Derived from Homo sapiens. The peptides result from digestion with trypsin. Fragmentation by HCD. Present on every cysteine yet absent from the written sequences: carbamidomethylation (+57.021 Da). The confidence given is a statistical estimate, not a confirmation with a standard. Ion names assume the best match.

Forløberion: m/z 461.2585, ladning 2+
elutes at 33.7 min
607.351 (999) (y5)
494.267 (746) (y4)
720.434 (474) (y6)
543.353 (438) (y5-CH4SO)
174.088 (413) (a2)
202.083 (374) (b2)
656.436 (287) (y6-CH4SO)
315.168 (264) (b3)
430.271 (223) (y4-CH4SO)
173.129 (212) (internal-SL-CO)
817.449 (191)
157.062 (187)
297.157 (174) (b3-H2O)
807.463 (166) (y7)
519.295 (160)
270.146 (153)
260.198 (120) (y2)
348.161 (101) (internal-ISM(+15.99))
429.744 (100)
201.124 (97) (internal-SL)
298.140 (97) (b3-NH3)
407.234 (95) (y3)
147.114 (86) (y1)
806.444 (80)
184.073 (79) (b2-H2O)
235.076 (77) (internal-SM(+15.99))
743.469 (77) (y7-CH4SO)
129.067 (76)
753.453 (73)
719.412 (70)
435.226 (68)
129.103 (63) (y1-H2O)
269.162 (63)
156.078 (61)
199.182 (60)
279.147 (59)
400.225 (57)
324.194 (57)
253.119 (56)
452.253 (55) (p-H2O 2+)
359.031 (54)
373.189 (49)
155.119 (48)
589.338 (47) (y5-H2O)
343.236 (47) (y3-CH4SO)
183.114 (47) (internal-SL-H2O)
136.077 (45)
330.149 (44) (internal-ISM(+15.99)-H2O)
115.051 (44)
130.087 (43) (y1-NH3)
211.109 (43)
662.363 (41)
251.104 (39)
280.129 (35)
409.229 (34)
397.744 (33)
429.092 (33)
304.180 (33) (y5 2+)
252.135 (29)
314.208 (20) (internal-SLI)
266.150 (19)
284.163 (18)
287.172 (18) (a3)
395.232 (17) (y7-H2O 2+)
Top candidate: NSLISM(+15.99)LK
Confidence: very high
PTMs: oxidation on M6
Mass error: +2.5 ppm